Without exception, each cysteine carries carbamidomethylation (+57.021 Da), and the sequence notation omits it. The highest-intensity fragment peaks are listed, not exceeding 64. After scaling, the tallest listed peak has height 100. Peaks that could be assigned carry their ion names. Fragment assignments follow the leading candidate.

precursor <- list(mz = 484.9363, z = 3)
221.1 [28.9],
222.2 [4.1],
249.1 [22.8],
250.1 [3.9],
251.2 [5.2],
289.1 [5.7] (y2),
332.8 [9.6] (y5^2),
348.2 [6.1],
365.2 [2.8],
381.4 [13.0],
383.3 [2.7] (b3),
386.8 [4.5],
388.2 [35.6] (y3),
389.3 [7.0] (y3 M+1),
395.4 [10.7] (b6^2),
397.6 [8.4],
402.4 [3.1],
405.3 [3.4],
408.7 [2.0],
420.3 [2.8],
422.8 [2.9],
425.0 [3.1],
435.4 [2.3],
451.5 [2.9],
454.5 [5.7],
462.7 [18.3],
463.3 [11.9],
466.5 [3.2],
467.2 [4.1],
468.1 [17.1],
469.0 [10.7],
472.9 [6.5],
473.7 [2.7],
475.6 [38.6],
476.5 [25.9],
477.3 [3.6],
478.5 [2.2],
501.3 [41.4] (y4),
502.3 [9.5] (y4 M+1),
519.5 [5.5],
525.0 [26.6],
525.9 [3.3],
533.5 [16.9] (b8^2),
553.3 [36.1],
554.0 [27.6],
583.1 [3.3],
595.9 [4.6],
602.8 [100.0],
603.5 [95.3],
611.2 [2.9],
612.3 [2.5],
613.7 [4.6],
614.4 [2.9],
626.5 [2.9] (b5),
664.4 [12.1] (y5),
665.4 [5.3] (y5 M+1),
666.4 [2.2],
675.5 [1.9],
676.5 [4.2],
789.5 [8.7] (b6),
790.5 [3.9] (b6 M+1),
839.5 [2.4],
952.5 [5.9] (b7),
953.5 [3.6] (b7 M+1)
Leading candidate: LLRENYYIVNR
Estimated confidence: high
Runners-up: none found
Mods: none | Elemental formula: C66H105N19O18 | Calculated mass: 1451.7885 Da | Intensity explained: 23% | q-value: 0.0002 | Protein: Protein kinase domain-containing protein (CHLRE_16g664850v5, A0A2K3CTS3) | Location: 759-769 | Organism: Chlamydomonas reinhardtii | Measured neutral mass: 1451.787 Da

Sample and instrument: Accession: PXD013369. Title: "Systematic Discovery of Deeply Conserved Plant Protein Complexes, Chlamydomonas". In terms of species, the sample is from Chlamydomonas reinhardtii. Sample conditions: run type: fraction series; strain: UTEX 2337 (cell wall-less); material: whole cells; extract: nuclear extract (CelLytic PN kit); method: size exclusion fractionation (BioSep-SEC-s4000), Orbitrap Fusion; fraction: 27. The proteins underwent trypsin digestion. Fragments were measured at unit resolution, so match them within 0.5 m/z.